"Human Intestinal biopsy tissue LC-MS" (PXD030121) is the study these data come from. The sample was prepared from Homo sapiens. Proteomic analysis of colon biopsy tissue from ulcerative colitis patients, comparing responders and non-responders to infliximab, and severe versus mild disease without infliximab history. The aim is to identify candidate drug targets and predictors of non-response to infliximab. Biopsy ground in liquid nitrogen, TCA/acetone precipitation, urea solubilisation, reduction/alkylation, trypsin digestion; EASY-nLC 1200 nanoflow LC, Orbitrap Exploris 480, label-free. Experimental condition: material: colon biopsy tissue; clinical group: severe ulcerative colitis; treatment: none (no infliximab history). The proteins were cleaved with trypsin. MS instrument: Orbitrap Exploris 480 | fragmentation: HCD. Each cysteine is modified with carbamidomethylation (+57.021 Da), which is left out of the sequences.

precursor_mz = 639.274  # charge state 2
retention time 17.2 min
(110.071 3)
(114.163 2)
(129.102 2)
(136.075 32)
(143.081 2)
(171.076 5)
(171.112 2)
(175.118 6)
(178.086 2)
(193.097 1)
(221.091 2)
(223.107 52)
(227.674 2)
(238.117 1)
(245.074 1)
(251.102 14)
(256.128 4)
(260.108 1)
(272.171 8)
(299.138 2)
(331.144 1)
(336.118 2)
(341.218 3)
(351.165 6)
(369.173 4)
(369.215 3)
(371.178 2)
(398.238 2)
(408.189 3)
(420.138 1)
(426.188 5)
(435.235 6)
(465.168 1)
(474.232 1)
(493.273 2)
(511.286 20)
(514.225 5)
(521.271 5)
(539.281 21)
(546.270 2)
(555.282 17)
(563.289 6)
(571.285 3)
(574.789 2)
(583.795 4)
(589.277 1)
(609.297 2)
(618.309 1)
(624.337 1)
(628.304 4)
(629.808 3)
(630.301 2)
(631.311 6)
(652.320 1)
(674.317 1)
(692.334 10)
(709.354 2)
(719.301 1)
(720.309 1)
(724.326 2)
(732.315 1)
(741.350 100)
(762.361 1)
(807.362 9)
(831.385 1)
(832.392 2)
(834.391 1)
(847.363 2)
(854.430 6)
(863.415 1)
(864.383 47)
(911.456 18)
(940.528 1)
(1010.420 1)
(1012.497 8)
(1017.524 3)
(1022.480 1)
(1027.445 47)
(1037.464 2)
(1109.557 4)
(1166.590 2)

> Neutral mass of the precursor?
Computed: 1276.533 Da. Method: (m/z − 1.00728) × 2.

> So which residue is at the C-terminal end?
That is arginine (R).

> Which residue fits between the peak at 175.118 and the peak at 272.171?
Observed difference: 97.053. Matching residue: proline (P). Residue mass: 97.053.

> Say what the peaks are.
175.118 y1, 272.171 y2, 435.235 y3, 563.289 y4, 692.334 y5, 807.362 y6, 864.383 y7, 1027.445 y8, 514.225 y8^2, 251.102 b2, 546.270 y4-NH3, 847.363 y7-NH3, 1010.420 y8-NH3, 223.107 a2, 193.097 internal-YG-CO, 221.091 internal-YG, 245.074 internal-DE, 336.118 internal-YGD, 136.075 immonium Y

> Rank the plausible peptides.
SYYGDEQYPR - 0.99

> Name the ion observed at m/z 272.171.
m/z 272.171 represents y2, namely the last 2 residues (PR), charge 1+.

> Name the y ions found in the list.
y1, y2, y3, y4, y5, y6, y7 and y8.

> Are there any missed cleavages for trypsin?
The peptide contains none.

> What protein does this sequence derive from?
Prolyl endopeptidase FAP (FAP, Q12884), residues 237 to 246.